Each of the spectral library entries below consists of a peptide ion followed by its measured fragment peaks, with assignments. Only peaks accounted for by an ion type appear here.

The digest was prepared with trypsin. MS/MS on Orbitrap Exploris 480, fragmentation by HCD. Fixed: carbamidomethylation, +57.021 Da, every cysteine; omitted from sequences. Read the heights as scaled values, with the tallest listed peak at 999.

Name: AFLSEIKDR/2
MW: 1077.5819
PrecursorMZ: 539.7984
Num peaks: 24
102.055 147 E immonium
120.081 437 F immonium
173.128 79 int. LS-CO
175.119 300 y1
183.113 47 int. LS-H2O
189.087 64 int. SE-CO
191.118 682 a2
199.071 91 int. SE-H2O
201.123 437 int. LS
217.081 97 int. SE
219.113 602 b2
290.146 47 y2
332.196 79 b3
374.203 216 y6(2+)
418.245 102 y3
430.745 387 y7(2+)
504.280 214 y8(2+)
530.793 78 precursor-H2O(2+)
531.328 211 y4
660.368 218 y5
729.391 44 y6-H2O
730.375 44 y6-NH3
747.399 999 y6
860.484 659 y7
Est. probability: 99%